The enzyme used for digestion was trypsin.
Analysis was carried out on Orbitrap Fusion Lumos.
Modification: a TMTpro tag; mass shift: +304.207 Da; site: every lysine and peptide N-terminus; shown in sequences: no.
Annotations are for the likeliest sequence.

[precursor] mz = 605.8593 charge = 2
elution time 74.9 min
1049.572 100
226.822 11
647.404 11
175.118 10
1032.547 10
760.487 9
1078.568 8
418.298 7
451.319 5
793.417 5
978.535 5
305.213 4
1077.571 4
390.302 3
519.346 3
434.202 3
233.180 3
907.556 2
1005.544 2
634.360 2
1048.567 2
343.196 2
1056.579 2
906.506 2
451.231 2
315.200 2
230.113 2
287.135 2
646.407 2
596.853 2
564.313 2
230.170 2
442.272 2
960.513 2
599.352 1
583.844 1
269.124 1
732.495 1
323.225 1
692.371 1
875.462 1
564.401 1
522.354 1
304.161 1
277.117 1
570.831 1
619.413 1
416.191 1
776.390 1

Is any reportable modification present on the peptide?
No, none.

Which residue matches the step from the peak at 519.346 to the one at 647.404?
Subtraction gives 128.058, which matches the residue mass of glutamine (Q) (128.059).

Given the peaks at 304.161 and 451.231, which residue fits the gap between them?
Gap of 147.070 observed, consistent with residue mass 147.068 for phenylalanine (F).

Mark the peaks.
* 647.404 = b3
* 175.118 = y1
* 760.487 = b4
* 418.298 = b1
* 793.417 = y6
* 305.213 = whole tag
* 390.302 = a1
* 519.346 = b2
* 434.202 = y3-NH3
* 907.556 = b5
* 343.196 = int. TQL
* 451.231 = y3
* 287.135 = y2-NH3
* 596.853 = precursor-H2O 2+
* 564.313 = y4
* 732.495 = a4
* 692.371 = y5
* 304.161 = y2
* 619.413 = a3
* 776.390 = y6-NH3

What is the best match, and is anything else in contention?
ITQLFER 0.99

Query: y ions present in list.
y1, y2, y3, y4, y5 and y6.

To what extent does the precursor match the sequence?
The calculated m/z comes out at 605.8594, for an error of -0.1 ppm.

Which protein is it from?
Regulatory protein (phcB, Q6MIS7), residues 302 to 308.

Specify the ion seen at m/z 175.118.
What appears at m/z 175.118 is y1, namely the last residue (R), charge 1+.